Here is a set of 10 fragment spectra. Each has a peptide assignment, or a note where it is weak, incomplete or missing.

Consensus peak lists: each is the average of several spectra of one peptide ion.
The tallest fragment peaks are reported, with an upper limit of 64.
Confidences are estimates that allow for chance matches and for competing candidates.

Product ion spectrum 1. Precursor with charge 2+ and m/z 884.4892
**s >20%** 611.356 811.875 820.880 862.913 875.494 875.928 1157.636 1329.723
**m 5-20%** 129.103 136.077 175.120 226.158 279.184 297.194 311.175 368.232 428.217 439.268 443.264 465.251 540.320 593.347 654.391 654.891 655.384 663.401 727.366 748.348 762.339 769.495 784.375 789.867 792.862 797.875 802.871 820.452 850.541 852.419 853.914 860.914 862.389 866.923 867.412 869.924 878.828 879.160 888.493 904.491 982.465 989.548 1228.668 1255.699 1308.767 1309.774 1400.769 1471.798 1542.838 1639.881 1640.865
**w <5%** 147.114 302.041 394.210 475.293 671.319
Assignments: 175.120 is y1 +R; 888.493 is y8; 989.548 is y9 +T; 1157.636 is y11 +PA; 1228.668 is y12 +A; 1329.723 is y13 +T; 1400.769 is y14 +A; 1471.798 is y15 +A; 1542.838 is y16 +A; 1639.881 is y17 +P; 820.452 is y17++; 226.158 is b2 +KP; 297.194 is b3 +A; 368.232 is b4 +A; 439.268 is b5 +A; 540.320 is b6 +T; 611.356 is b7 +A; 279.184 is b3-H2O; 593.347 is b7-H2O; 875.494 is parent-H2O++; 311.175 is int(PAAA); 1640.865 is y17 13C
Peptide candidates: {"KPAAATAPATGQVQSLTR": "almost certain, 99%"}
Formula: C75H130N24O25

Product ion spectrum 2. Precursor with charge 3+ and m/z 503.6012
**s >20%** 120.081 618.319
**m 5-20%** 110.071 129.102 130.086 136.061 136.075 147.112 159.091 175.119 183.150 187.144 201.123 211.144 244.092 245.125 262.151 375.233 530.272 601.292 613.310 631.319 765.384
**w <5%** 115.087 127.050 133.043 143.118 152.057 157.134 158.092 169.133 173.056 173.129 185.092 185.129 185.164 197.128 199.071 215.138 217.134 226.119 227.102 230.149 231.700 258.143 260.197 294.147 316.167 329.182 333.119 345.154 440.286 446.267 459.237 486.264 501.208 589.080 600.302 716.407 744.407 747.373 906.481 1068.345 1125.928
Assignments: 175.119 is y1 +R; 262.151 is y2 +S; 375.233 is y3 +I; 446.267 is y4 +A; 618.319 is y6 +N(deam)G; 765.384 is y7 +F; 459.237 is b4; 530.272 is b5 +A; 631.319 is b6 +T; 316.167 is b6++; 744.407 is b7 +I; 158.092 is y1-NH3; 245.125 is y2-NH3; 486.264 is y5-NH3; 600.302 is y6-H2O; 601.292 is y6-NH3; 747.373 is y7-H2O; 613.310 is b6-H2O; 716.407 is a7; 157.134 is int(AI-CO); 173.056 is int(N(deam)G); 173.129 is int(IS-CO); 185.129 is int(AI); 187.144 is int(TI-CO); 197.128 is int(TI-H2O); 201.123 is int(IS); 215.138 is int(TI); 244.092 is int(N(deam)GA); 329.182 is int(GAIS); 333.119 is int(C(cam)AT); 345.154 is int(LC(cam)A); 120.081 is Imm-F; 133.043 is Imm-C(cam)
Peptide candidates: {"KGLC(cam)ATIFN(deam)GAISR": "almost certain, 99%"}
Formula: C65H109N19O20S

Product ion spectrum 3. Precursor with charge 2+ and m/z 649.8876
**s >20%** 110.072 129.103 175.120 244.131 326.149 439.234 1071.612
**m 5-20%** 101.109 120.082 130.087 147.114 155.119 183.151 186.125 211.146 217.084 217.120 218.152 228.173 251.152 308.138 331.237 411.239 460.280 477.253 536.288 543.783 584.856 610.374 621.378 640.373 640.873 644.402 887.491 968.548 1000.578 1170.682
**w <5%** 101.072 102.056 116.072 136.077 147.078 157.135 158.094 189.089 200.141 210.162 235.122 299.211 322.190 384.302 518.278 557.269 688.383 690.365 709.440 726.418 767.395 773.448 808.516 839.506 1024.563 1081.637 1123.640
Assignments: 147.114 is y1 +K; 218.152 is y2 +A; 331.237 is y3 +L; 460.280 is y4 +E; 644.402 is y6 +AI; 773.448 is y7 +E; 887.491 is y8 +N; 1000.578 is y9 +I; 1071.612 is y10 +A; 1170.682 is y11 +V; 228.173 is b2 +KV; 299.211 is b3 +A; 726.418 is b7; 839.506 is b8 +I; 968.548 is b9 +E; 1081.637 is b10 +L; 129.103 is y1-H2O; 130.087 is y1-NH3; 200.141 is y2-H2O; 210.162 is b2-H2O; 211.146 is b2-NH3; 101.109 is a1; 102.056 is Imm-E
Peptide candidates: {"KVAINEAIELAK": "almost certain, 99%"}
Formula: C58H103N15O18
Species: Escherichia coli

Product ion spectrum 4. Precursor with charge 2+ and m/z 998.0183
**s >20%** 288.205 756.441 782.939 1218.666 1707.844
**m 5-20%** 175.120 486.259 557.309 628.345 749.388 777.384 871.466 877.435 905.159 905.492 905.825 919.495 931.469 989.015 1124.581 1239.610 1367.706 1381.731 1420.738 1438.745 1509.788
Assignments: 175.120 is y1 +R; 288.205 is y2 +I; 557.309 is y5 +PGD; 628.345 is y6 +A; 756.441 is y7 +K; 871.466 is y8 +D; 1218.666 is y11 +PHL; 1381.731 is y12 +Y; 1509.788 is y13 +Q; 877.435 is y15++ +ED; 486.259 is b4; 777.384 is b6 +QY; 1124.581 is b9 +PHL; 1239.610 is b10 +D; 1367.706 is b11 +K; 1438.745 is b12 +A; 1707.844 is b15 +PGD; 1420.738 is b12-H2O; 749.388 is a6; 989.015 is parent-H2O++
Peptide candidates: {"KLEDQYPHLDKAPGDIR": "almost certain, 99%"}
Formula: C88H139N25O28
Species: Escherichia coli

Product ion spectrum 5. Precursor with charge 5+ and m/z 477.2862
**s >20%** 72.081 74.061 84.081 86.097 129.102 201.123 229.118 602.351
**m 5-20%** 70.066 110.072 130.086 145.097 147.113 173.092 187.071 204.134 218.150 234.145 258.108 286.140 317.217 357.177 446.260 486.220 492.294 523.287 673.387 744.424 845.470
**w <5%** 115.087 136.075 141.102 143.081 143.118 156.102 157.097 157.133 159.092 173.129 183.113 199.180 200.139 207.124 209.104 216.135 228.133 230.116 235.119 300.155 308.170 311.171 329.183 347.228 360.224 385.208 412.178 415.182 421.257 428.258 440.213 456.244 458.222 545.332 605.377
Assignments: 147.113 is y1 +K; 74.061 is y1++; 234.145 is y2 +S; 347.228 is y3 +L; 129.102 is y1-H2O; 130.086 is y1-NH3; 216.135 is y2-H2O; 157.133 is a2; 70.066 is Imm-P; 84.081 is Imm-K-NH3; 86.097 is Imm-L/I; 110.072 is Imm-H; 159.092 is Imm-W
Peptide candidates: {"LAKLEKWQTHLINPHIILSK": "about even, 60%"}

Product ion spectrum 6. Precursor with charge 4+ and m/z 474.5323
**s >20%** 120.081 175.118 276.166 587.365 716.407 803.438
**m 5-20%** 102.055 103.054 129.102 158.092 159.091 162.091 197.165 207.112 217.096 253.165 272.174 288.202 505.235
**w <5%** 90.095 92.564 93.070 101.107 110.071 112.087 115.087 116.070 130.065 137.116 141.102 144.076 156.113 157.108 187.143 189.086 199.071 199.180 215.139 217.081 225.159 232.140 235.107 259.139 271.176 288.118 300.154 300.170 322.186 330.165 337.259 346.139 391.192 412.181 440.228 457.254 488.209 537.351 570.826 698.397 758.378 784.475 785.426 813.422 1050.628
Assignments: 175.118 is y1 +R; 276.166 is y2 +T; 391.192 is y3 +D; 505.235 is y4 +N; 758.378 is y7 +PGV; 570.826 is y10++ +LRL; 157.108 is y1-H2O; 158.092 is y1-NH3; 259.139 is y2-NH3; 488.209 is y4-NH3; 225.159 is b2-NH3; 337.259 is b3-H2O; 101.107 is a1; 102.055 is Imm-E; 112.087 is Imm-R-NH3
Peptide candidates: {"KLLGETLLRLPGVNDTR": "highly likely, 90%"}
Formula: C83H147N25O25
Species: Escherichia coli

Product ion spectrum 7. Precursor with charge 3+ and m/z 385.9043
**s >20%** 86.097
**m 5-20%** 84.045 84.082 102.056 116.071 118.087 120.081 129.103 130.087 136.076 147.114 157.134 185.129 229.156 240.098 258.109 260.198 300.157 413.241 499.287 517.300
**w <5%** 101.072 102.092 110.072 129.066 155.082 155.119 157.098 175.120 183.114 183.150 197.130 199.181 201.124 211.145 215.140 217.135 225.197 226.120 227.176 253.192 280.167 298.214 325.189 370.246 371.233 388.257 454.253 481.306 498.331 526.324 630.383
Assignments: 147.114 is y1 +K; 260.198 is y2 +I; 388.257 is y3 +Q; 517.300 is y4 +E; 630.383 is y5 +L; 185.129 is b2 +LA; 298.214 is b3 +L; 413.241 is b4 +D; 526.324 is b5 +L; 129.103 is y1-H2O; 130.087 is y1-NH3; 370.246 is y3-H2O; 371.233 is y3-NH3; 499.287 is y4-H2O; 157.134 is a2; 498.331 is a5; 199.181 is int(LL-CO); 227.176 is int(LL); 240.098 is int(EQ-H2O); 258.109 is int(EQ); 300.157 is int(ALD); 84.045 is Imm-E-H2O; 84.082 is Imm-K-NH3; 86.097 is Imm-L/I; 101.072 is Imm-Q; 102.056 is Imm-E
Peptide candidates: {"LALDLLEQIK": "almost certain, 99%"}
Formula: C53H94N12O16
Species: Escherichia coli

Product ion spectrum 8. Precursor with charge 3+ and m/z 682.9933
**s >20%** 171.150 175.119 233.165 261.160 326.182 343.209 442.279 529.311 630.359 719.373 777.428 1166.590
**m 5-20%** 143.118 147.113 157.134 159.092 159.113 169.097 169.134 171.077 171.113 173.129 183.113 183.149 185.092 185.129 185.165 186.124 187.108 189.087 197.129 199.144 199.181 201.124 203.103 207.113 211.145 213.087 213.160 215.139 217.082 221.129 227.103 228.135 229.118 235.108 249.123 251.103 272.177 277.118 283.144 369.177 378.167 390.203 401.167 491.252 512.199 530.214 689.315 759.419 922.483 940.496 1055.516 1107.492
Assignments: 175.119 is y1 +R; 343.209 is y3 +PA; 442.279 is y4 +V; 529.311 is y5 +S; 630.359 is y6 +T; 777.428 is y7 +F; 940.496 is y8 +Y; 1055.516 is y9 +D; 261.160 is b2 +LF; 390.203 is b3 +E; 491.252 is b4 +T; 1107.492 is b10; 326.182 is y3-NH3; 759.419 is y7-H2O; 922.483 is y8-H2O; 689.315 is b6-H2O; 233.165 is a2; 143.118 is int(GL-CO); 159.113 is int(SV-CO); 169.097 is int(PA); 169.134 is int(VP-CO); 171.077 is int(TS-H2O); 171.113 is int(GL); 187.108 is int(SV); 189.087 is int(TS); 197.129 is int(VP); 201.124 is int(LD-CO); 217.082 is int(SE); 221.129 is int(FT-CO); 229.118 is int(LD); 249.123 is int(FT); 277.118 is int(FE); 378.167 is int(FET); 401.167 is int(N(deam)GLD)
Peptide candidates: {"LFETSEN(deam)GLDYFTSVPAR": "almost certain, 99%"}
Formula: C92H135N21O32
Species: Escherichia coli

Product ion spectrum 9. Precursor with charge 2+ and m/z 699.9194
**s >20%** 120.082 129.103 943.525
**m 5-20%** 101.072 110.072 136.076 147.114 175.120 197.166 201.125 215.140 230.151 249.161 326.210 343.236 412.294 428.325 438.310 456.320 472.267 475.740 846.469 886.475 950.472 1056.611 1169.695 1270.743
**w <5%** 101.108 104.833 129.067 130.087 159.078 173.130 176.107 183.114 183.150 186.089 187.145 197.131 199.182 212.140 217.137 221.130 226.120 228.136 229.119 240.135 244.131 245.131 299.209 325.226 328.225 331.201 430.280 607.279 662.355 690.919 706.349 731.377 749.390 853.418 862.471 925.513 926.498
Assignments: 175.120 is y1 +R; 430.280 is y4 +ALA; 846.469 is y8; 943.525 is y9 +P; 472.267 is y9++; 1056.611 is y10 +L; 1169.695 is y11 +L; 1270.743 is y12 +T; 230.151 is b2 +KT; 343.236 is b3 +L; 456.320 is b4 +L; 925.513 is y9-H2O; 926.498 is y9-NH3; 212.140 is b2-H2O; 325.226 is b3-H2O; 326.210 is b3-NH3; 438.310 is b4-H2O; 101.108 is a1; 428.325 is a4; 690.919 is parent-H2O++; 173.130 is int(SI-CO); 183.114 is int(SI-H2O); 187.145 is int(TL-CO); 197.131 is int(TL-H2O); 201.125 is int(SI); 215.140 is int(TL); 328.225 is int(TLL)
Peptide candidates: {"KTLLPSSIEALAR": "almost certain, 99%"}
Formula: C62H111N17O19
Species: Escherichia coli

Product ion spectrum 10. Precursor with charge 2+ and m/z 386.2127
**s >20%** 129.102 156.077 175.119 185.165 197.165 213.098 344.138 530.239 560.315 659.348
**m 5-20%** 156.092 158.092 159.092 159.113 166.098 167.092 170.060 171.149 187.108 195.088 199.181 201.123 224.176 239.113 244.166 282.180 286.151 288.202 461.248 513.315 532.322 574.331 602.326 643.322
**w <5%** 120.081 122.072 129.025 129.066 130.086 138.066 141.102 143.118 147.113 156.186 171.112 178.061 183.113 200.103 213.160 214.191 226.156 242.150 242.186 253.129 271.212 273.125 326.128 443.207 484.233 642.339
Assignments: 156.077 is y1 +H; 213.098 is y2 +G; 344.138 is y3 +M; 443.207 is y4 +V; 530.239 is y5 +S; 643.322 is y6 +I; 242.186 is b2 +KI; 138.066 is y1-H2O; 195.088 is y2-H2O; 326.128 is y3-H2O; 224.176 is b2-H2O; 214.191 is a2
Peptide candidates: {"KISVMGH": "almost certain, 99%"}
Formula: C33H58N10O9S
Species: Escherichia coli

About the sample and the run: Sample species: Escherichia coli. Method used for fragmentation: HCD.